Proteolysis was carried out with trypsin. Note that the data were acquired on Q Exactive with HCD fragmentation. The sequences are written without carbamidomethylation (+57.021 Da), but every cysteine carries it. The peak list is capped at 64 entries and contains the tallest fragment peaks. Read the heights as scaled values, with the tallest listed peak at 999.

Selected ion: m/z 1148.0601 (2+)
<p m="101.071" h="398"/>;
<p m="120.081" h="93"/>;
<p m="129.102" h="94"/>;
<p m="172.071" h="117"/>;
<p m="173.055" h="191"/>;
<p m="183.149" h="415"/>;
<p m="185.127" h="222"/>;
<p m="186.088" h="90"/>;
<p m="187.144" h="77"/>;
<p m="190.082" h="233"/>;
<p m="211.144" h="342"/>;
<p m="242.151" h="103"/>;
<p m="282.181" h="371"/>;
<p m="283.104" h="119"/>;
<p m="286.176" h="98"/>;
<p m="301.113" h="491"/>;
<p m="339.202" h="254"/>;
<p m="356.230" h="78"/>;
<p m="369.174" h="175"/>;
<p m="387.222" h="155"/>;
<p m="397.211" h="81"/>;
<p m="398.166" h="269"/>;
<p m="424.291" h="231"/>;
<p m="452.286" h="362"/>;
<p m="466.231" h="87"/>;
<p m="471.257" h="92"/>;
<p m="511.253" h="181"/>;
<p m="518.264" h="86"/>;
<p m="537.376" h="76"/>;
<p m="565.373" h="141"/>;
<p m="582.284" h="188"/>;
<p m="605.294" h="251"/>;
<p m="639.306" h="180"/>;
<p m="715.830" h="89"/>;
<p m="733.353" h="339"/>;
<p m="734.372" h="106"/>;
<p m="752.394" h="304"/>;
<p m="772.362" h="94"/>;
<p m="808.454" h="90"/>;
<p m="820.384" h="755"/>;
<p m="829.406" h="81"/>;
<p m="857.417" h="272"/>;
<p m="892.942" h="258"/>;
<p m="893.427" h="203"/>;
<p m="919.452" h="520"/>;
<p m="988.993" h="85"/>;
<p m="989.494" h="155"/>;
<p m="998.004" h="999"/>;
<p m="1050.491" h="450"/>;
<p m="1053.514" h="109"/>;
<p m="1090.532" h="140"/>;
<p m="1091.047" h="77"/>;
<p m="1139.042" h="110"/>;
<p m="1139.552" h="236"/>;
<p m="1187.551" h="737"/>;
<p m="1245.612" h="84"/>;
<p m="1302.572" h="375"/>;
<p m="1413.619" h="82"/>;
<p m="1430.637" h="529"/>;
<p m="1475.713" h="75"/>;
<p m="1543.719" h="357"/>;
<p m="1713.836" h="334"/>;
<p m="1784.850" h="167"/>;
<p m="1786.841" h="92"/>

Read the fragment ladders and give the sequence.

At charge 2+, a precursor m/z of 1148.0601 gives a neutral mass of 2294.106 Da.

Take water plus a proton (19.018) as the start and read the y series from the C-terminus:
y1 185.127: +166.109 = R(+10.01)
y2 286.176: +101.049 = T
y3 387.222: +101.046 = T
y4 518.264: +131.042 = M
y5 605.294: +87.030 = S
y? 733.353: +128.059 = a mass that would fit Q, or A + G
y? 820.384: +87.031 = S
y? 919.452: +99.068 = V
y? 1050.491: +131.039 = M
y? 1187.551: +137.060 = H
y? 1302.572: +115.021 = D
y? 1430.637: +128.065 = Q
y? 1543.719: +113.082 = L/I
y? 1713.836: +170.117 = a mass that would fit A + V, or G + L/I
Whole peptide (MH+) minus the last y ion: 581.28 = a gap (residues unknown)

With a proton (1.007) as the starting point, the b ladder from the N-terminus reads:
b2 173.055: +172.048 = a mass that would fit D + G
b3 301.113: +128.058 = Q
b4 398.166: +97.053 = P
b5 511.253: +113.087 = L/I
b6 582.284: +71.031 = A
b7 639.306: +57.022 = G
b8 752.394: +113.088 = L/I
b? 1245.612: +493.218 = a gap (residues unknown)
b? 1475.713: +230.101 = a mass that would fit E + T, or M + V

Result: {172.048}QPLAGLLQDHMVS{128.059}SMTTR[Label:13C(6)15N(4)], incomplete where a mass is shown. L is written for L/I.

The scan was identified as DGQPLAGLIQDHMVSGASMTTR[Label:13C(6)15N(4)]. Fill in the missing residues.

DG weighs 172.048, for the gap of 172.048.
GA weighs 128.059, for the gap of 128.059.
Total: 2294.102 Da calculated, 2294.106 Da from the precursor.

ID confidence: 99%
Annotation:
* 998.004 = y19^2
* 820.384 = y8
* 1187.551 = y11
* 1430.637 = y13
* 919.452 = y9
* 301.113 = b3
* 1050.491 = y10
* 183.149 = internal-PL-28
* 101.071 = imm Q
* 1302.572 = y12
* 282.181 = internal-PLA
* 452.286 = internal-PLAGL
* 1543.719 = y14
* 211.144 = internal-PL
* 733.353 = y7
* 1713.836 = y16
* 752.394 = b8
* 857.417 = y16^2
* 398.166 = b4
* 892.942 = y17^2
* 339.202 = internal-QPL
* 605.294 = y5
* 1139.552 = p-17^2
* 185.127 = y1
* 173.055 = b2
* 582.284 = b6
* 511.253 = b5
* 639.306 = b7
* 1784.850 = y17
* 387.222 = y3
* 989.494 = y19-17^2
* 565.373 = internal-PLAGLI
* 1090.532 = y21^2
* 283.104 = b3-18
* 1139.042 = p-18^2
* 1053.514 = y20-17^2
* 734.372 = b8-18
* 242.151 = internal-IQ
* 286.176 = y2
* 772.362 = y14^2
* 186.088 = internal-GQ
* 715.830 = y13^2
* 518.264 = y4
* 988.993 = y19-18^2
* 1245.612 = b12
* 1413.619 = y13-17
* 1475.713 = b14